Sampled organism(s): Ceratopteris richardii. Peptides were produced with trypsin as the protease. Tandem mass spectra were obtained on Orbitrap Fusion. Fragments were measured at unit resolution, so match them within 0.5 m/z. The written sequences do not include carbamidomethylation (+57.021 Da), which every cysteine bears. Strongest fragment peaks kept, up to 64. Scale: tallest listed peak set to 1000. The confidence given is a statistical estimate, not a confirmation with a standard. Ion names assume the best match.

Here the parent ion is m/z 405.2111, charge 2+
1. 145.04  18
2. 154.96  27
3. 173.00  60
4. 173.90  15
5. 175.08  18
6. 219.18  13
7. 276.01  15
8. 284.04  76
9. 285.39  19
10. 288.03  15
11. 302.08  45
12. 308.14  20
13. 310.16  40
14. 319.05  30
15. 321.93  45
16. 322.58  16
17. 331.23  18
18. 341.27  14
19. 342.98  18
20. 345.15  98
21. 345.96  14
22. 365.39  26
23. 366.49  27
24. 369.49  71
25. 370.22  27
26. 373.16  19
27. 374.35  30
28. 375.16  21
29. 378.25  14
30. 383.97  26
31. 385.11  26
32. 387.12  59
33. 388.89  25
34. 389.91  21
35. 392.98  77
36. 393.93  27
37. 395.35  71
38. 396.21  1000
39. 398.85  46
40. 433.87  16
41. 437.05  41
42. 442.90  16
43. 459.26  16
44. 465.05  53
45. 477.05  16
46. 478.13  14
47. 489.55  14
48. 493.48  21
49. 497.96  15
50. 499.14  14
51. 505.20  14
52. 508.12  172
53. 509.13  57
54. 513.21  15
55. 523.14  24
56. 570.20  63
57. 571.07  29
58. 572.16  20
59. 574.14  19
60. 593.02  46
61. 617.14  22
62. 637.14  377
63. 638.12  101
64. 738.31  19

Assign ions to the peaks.
345.15 y3 +GIR, 508.12 y4 +Y, 637.14 y5 +E, 319.05 y5++, 173.00 b2 +AT, 302.08 b3 +E, 465.05 b4 +Y, 154.96 b2-H2O, 284.04 b3-H2O, 617.14 b6-H2O, 396.21 p-H2O++, 509.13 y4 13C, 638.12 y5 13C

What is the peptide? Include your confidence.
1) ATEYGIR (secure, 98%)

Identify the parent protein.
Thioredoxin domain-containing protein (KP509_17G060800, A0A8T2SVH8), residues 187 to 193 (not unique: other genes encoding it, 10).

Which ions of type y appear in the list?
y3, y4 and y5.

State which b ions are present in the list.
b2, b3 and b4.

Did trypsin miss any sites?
It has none.